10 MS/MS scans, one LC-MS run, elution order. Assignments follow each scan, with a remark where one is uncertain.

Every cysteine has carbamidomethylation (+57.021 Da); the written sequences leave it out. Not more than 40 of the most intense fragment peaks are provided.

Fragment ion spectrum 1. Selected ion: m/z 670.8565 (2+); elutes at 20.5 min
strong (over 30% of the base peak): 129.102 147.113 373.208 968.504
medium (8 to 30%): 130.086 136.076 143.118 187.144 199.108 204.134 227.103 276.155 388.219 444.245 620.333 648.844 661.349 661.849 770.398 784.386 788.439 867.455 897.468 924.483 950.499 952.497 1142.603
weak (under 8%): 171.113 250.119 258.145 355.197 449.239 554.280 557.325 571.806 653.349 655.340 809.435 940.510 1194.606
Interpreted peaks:
147.113  y1
276.155  y2
373.208  y3
444.245  y4
557.325  y5
1142.603  y11
571.806  y11++
620.333  y12++
199.108  b2
655.340  b7
784.386  b8
897.468  b9
449.239  b9++
968.504  b10
1194.606  b12
129.102  y1-H2O
130.086  y1-NH3
258.145  y2-H2O
355.197  y3-H2O
950.499  b10-H2O
171.113  a2
940.510  a10
661.849  parent-H2O++
227.103  int PE
Proposed peptide: TPGGK(+14.02)EAELAPEK
Certainty: 70%
Lower-ranked matches: TPGGKE(+14.02)AELAPEK (15%); anything else (15%)
Observed mass: 1339.698 Da

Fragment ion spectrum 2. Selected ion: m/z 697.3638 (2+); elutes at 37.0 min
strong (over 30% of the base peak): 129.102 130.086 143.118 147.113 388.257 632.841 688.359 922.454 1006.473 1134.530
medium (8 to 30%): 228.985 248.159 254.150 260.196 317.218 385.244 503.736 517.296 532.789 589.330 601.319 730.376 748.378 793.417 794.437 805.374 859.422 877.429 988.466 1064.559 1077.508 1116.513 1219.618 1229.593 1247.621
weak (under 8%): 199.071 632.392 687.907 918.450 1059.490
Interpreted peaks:
147.113  y1
260.196  y2
317.218  y3
388.257  y4
517.296  y5
793.417  y7
922.454  y8
1064.559  y9
532.789  y9++
589.330  y10++
632.841  y11++
601.319  b5
748.378  b6
877.429  b7
1006.473  b8
503.736  b8++
1077.508  b9
1134.530  b10
1247.621  b11
129.102  y1-H2O
130.086  y1-NH3
199.071  b2-H2O
730.376  b6-H2O
859.422  b7-H2O
988.466  b8-H2O
1059.490  b9-H2O
1116.513  b10-H2O
1229.593  b11-H2O
1219.618  a11
688.359  parent-H2O++
385.244  int LK(+14.02)E
Proposed peptide: ESLK(+14.02)EFEEAGIK
Certainty: 85%
Lower-ranked matches: anything else (15%)
Calculated mass: 1392.7137 Da
Share of listed intensity explained: 83%
Bond coverage: 11 of 11
Observed mass: 1392.713 Da
Residues whose order the peaks leave open: none

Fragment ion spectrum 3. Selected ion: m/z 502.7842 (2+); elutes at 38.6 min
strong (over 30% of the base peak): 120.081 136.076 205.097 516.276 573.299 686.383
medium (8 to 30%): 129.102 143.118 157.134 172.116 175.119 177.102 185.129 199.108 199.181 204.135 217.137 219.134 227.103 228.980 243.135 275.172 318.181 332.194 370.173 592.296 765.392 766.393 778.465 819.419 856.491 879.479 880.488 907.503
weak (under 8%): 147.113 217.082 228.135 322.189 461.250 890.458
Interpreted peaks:
147.113  y1
204.135  y2
275.172  y3
332.194  y4
516.276  y6
573.299  y7
686.383  y8
856.491  y10
205.097  b2
318.181  b3
129.102  y1-H2O
177.102  a2
370.173  int PSGAG
120.081  immonium F
Proposed peptide: FGILGPSGAGK isolated at M+1
Certainty: 99%
Lower-ranked matches: none in contention
Calculated mass: 1002.5498 Da
Share of listed intensity explained: 54%
Bond coverage: 9 of 10
Observed mass: 1003.554 Da (M+1 peak)
Residues whose order the peaks leave open: P6-S7

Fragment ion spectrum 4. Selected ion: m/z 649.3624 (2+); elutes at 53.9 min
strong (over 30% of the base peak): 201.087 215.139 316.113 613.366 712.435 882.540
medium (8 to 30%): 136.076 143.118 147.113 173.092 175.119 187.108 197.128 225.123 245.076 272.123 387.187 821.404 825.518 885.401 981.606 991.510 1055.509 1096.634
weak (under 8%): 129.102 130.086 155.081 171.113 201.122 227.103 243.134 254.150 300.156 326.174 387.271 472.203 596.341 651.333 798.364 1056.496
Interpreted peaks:
175.119  y1
387.271  y3
613.366  y5
712.435  y6
825.518  y7
882.540  y8
981.606  y9
1096.634  y10
201.087  b2
316.113  b3
472.203  b5
596.341  y5-NH3
991.510  b10-H2O
173.092  a2
143.118  int GI-CO
171.113  int GI
197.128  int VP
227.103  int PE
245.076  int ED
272.123  int DVG
Proposed peptide: AEDVGIVPEVIR isolated at M+1
Certainty: 99%
Lower-ranked matches: none in contention
Calculated mass: 1295.7085 Da
Share of listed intensity explained: 69%
Bond coverage: 8 of 11
Observed mass: 1296.710 Da (M+1 peak)
Residues whose order the peaks leave open: A1-E2, P8-E9, V10-I11

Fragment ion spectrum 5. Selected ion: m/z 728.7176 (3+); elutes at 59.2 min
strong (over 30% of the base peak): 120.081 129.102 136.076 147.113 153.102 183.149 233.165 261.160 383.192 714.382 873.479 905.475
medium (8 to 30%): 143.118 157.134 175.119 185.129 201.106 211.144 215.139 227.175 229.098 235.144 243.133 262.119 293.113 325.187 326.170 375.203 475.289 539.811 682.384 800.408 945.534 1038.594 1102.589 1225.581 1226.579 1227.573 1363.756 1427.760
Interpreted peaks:
147.113  y1
475.289  y4
1102.589  y10
1427.760  y13
714.382  y13++
800.408  y15++
905.475  y17++
261.160  b2
375.203  b3
129.102  y1-H2O
1038.594  y10-CH4SO
1363.756  y13-CH4SO
682.384  y13-CH4SO++
873.479  y17-CH4SO++
233.165  a2
183.149  int PL-CO
211.144  int PL
262.119  int FN
325.187  int NPL
326.170  int DPL
383.192  int PLGD
120.081  immonium F
Proposed peptide: IFNPLGDPLDNGPM(+15.99)VIK(+14.02)GEK
Certainty: 30%
Lower-ranked matches: IFNPLGDPLDNGPM(+15.99)VIKGE(+14.02)K (10%); anything else (60%)
Observed mass: 2183.131 Da

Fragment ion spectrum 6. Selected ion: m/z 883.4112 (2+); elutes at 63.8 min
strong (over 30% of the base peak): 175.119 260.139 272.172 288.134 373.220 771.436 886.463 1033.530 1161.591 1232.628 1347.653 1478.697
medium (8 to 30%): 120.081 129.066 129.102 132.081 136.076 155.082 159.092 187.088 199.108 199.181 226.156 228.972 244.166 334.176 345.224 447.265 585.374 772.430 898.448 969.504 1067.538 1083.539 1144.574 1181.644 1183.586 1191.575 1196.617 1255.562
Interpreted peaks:
175.119  y1
272.172  y2
373.220  y3
771.436  y7
886.463  y8
1033.530  y9
1161.591  y10
1232.628  y11
1347.653  y12
1478.697  y13
288.134  b2
1144.574  y10-NH3
260.139  a2
199.108  int TP
120.081  immonium F
159.092  immonium W
Proposed peptide: TWMDAQFDGE(+14.02)VVTPR
Certainty: 45%
Lower-ranked matches: anything else (55%)
Observed mass: 1764.808 Da

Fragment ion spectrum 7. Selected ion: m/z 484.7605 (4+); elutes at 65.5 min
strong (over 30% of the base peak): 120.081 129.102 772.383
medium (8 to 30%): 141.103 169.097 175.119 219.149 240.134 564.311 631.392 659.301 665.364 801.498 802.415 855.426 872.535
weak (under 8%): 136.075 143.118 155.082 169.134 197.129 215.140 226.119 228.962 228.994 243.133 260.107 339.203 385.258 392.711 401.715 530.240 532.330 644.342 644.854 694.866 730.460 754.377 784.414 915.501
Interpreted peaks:
175.119  y1
226.119  y3++
564.311  y4
665.364  y5
802.415  y6
401.715  y6++
915.501  y7
644.342  y11++
694.866  y12++
784.414  y6-H2O
392.711  y6-H2O++
219.149  a2
197.129  int TL-H2O
215.140  int TL
260.107  int GMA
120.081  immonium F
Proposed peptide: FVGDKTGMALLHTLFER isolated at M+1
Certainty: 99%
Lower-ranked matches: none in contention
Calculated mass: 1934.0084 Da
Share of listed intensity explained: 50%
Bond coverage: 8 of 16
Observed mass: 1935.013 Da (M+1 peak)
Residues whose order the peaks leave open: F1-K5, G7-L10, F15-E16

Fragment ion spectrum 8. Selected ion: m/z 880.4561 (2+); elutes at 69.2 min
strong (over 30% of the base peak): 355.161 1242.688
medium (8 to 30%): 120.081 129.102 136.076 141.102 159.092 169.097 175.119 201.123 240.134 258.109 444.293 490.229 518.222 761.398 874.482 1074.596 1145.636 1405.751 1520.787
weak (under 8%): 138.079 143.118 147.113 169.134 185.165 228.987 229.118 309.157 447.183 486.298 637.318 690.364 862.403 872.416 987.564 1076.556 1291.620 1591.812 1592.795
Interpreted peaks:
175.119  y1
444.293  y4
690.364  y6
761.398  y7
874.482  y8
987.564  y9
1074.596  y10
1145.636  y11
1242.688  y12
1405.751  y13
1520.787  y14
1591.812  y15
169.097  b2
240.134  b3
355.161  b4
518.222  b5
141.102  a2
490.229  a5
201.123  int SL
258.109  int AAD
136.076  immonium Y
Proposed peptide: PAADYPASLIAMDAVVR
Certainty: 99%
Lower-ranked matches: none in contention
Calculated mass: 1758.8975 Da
Share of listed intensity explained: 79%
Bond coverage: 12 of 16
Observed mass: 1758.898 Da
Residues whose order the peaks leave open: P1-A2, M12-D13, A14-V16

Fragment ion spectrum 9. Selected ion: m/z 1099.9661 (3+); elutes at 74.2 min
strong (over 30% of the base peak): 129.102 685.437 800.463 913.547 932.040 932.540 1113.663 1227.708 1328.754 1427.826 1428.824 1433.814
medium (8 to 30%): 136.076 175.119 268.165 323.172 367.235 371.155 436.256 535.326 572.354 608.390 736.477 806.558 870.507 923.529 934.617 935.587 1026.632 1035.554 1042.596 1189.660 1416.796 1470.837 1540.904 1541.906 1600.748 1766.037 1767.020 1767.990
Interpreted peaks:
175.119  y1
572.354  y5
685.437  y6
800.463  y7
913.547  y8
1026.632  y9
1113.663  y10
1227.708  y11
1328.754  y12
1427.826  y13
1540.904  y14
932.040  y17++
806.558  b8
934.617  b9
1433.814  b14
923.529  y17-NH3++
1416.796  b14-NH3
268.165  int PGL
323.172  int PPQ
367.235  int PGLV
436.256  int PPQL
535.326  int PPQLV
932.540  y17++ M+1
1428.824  y13 M+1
1541.906  y14 M+1
Proposed peptide: VVKPGLVIQPNSNSPPQLVTNSLIDINLGIR isolated at M+2
Certainty: 99%
Lower-ranked matches: none in contention
Calculated mass: 3294.8664 Da
Share of listed intensity explained: 71%
Bond coverage: 14 of 30
Observed mass: 3296.876 Da (M+2 peak)
Residues whose order the peaks leave open: V1-I8, P10-S14, P15-Q17, N27-I30

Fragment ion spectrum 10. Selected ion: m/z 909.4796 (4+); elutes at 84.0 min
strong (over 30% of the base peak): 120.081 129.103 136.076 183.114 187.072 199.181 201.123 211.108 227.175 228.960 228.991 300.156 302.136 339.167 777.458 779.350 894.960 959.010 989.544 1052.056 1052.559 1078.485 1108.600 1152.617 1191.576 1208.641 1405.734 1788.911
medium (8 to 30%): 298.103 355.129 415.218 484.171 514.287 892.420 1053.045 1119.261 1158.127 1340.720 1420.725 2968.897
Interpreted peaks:
777.458  y7
989.544  y9
1152.617  y10
1788.911  y16
894.960  y16++
959.010  y17++
1052.056  y19++
1108.600  y20++
1158.127  y21++
1208.641  y22++
300.156  int GEI
120.081  immonium F
136.076  immonium Y
1052.559  y19++ M+1
Proposed peptide: EIQGEGEILTFTVISVKPPSFAHYPDYVVGIAR isolated at M+2
Certainty: 80%
Lower-ranked matches: EIQ(+0.98)GEGEILTFTVISVKPPSFAHYPDYVVGIAR isolated at M+1 (5%)
Observed mass: 3633.889 Da (M+2 peak)

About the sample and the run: Sample conditions: organism: Metallosphaera javensis; material: whole cells; treatment: none (host monoculture). Digestion: trypsin. The peptide ions were fragmented by HCD; the mass spectrometer was Orbitrap Exploris 480.